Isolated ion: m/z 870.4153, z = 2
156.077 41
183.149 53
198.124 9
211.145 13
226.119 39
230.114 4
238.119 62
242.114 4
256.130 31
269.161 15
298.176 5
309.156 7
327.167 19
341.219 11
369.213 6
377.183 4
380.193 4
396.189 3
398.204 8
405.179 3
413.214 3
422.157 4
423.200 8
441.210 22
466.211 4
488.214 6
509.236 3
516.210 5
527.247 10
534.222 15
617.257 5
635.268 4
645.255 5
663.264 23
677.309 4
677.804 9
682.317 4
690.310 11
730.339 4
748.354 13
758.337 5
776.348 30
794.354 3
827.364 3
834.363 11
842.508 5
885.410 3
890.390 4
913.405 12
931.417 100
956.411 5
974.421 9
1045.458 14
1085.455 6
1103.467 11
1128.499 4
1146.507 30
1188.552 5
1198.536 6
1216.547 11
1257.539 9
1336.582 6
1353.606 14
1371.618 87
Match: ASPIPQTNPGSYEELH
Estimated confidence: 99%
Precursor error: -0.1 ppm | Bonds covered: 11 of 15 | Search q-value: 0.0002 | Taxon: Caenorhabditis elegans | Cleavage: one end was not made by the enzyme
Interpreted peaks: 156.077 -> y1, 183.149 -> PI-CO internal, 198.124 -> PQ-CO internal, 211.145 -> PI internal, 226.119 -> PQ internal, 230.114 -> QT internal, 238.119 -> b3-H2O, 242.114 -> PGS internal, 256.130 -> b3, 269.161 -> y2, 298.176 -> SPI internal, 309.156 -> PQT-H2O internal, 327.167 -> PQT internal, 341.219 -> a4, 369.213 -> b4, 380.193 -> y3-H2O, 398.204 -> y3, 405.179 -> PGSY internal, 422.157 -> YEE internal, 441.210 -> PQTN internal, 466.211 -> y8++, 509.236 -> y4-H2O, 527.247 -> y4, 534.222 -> PGSYE internal, 663.264 -> PGSYEE internal, 677.309 -> y12-H2O++, 677.804 -> y12-NH3++, 690.310 -> y5, 834.363 -> y7, 913.405 -> y8-H2O, 931.417 -> y8, 1045.458 -> y9, 1128.499 -> y10-H2O, 1146.507 -> y10, 1257.539 -> y11-NH3, 1353.606 -> y12-H2O, 1371.618 -> y12

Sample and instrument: Species of origin: Caenorhabditis elegans. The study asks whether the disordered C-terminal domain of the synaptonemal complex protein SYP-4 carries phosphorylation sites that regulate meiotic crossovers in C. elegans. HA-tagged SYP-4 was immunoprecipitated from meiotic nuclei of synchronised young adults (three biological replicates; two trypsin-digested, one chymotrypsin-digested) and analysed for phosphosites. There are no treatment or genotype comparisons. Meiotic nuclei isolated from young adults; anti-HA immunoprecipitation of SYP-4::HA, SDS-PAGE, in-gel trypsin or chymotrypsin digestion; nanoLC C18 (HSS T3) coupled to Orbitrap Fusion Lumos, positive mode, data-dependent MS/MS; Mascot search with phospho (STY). The sample: strain: syp-4::ha(ie29); gfp::cosa-1(meIs8); genotype: HA-tagged SYP-4, GFP-tagged COSA-1; material: meiotic nuclei from germline; time: young adult (48 hours after L1); medium: peptone-enriched nematode growth medium with E. coli OP50; treatment: bait: anti-HA antibody (SYP-4::HA); extract: anti-HA immunoprecipitation, in-gel digestion. Proteins were subjected to digestion with chymotrypsin.